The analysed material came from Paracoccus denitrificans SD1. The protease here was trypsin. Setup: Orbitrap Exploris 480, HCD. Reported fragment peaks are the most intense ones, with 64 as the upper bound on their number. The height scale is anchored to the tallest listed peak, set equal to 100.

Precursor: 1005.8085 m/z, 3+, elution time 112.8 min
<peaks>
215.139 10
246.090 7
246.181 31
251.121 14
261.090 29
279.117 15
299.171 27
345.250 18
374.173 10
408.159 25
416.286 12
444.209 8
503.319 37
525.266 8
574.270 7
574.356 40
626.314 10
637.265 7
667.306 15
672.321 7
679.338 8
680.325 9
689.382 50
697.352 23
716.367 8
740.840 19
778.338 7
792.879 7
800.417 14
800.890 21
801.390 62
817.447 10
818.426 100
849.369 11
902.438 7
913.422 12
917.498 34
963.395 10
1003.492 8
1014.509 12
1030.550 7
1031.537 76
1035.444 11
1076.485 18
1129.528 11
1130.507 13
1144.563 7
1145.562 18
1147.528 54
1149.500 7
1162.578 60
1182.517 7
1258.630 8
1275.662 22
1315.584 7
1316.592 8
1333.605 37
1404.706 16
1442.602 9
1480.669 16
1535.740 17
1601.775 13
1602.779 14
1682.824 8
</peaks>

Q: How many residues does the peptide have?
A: The peptide is 27 residues long.

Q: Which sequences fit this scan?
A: LANPETASEYAWFMELMNVEN[Deamidated]ASAVVK
Confidence: 0.99
Also possible: -

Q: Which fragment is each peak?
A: {"246.181": "y2", "345.250": "y3", "416.286": "y4", "503.319": "y5", "574.356": "y6", "689.382": "y7", "818.426": "y8", "917.498": "y9", "1031.537": "y10", "1162.578": "y11", "1275.662": "y12", "1404.706": "y13", "1535.740": "y14", "1682.824": "y15", "299.171": "b3", "525.266": "b5", "626.314": "b6", "697.352": "b7", "913.422": "b9", "1076.485": "b10", "1147.528": "b11", "1333.605": "b12", "1480.669": "b13", "800.417": "y8-H2O", "1014.509": "y10-NH3", "1144.563": "y11-H2O", "1258.630": "y12-NH3", "679.338": "b7-H2O", "680.325": "b7-NH3", "1130.507": "b11-NH3", "1315.584": "b12-H2O", "246.090": "internal MN", "251.121": "internal FM-CO", "261.090": "internal ME", "279.117": "internal FM", "374.173": "internal MEL", "408.159": "internal FME", "1316.592": "b12-H2O isotope"}